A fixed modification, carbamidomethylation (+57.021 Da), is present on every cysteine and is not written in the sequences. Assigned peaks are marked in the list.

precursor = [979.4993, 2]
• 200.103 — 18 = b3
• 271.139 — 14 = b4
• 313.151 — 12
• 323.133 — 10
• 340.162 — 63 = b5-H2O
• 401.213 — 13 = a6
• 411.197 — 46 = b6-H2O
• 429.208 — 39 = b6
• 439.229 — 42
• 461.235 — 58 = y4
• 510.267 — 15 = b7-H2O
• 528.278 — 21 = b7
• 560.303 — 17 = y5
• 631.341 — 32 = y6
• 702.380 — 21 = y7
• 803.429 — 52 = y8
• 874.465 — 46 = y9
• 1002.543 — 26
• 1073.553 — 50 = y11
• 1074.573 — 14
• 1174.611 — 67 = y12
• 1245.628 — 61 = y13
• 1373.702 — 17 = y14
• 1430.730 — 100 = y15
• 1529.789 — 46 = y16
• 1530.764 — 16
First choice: GAAASAVGQATAQATAAVDQAK
Chance of being right: 0.99
Modifications: none; Calculated mass: 1956.9865 Da; Precursor mass error: -1.2 ppm; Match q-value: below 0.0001; Precursor neutral mass: 1956.984 Da

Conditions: Source species: Chlamydomonas reinhardtii. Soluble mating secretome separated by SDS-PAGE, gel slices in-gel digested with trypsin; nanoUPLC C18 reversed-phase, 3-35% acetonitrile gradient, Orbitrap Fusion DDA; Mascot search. The sample: material: soluble secretome of mating gametes; extract: SDS-PAGE gel slice, tryptic digest. Cleavage enzyme: trypsin. The mass spectrometer used for acquisition was Orbitrap Fusion.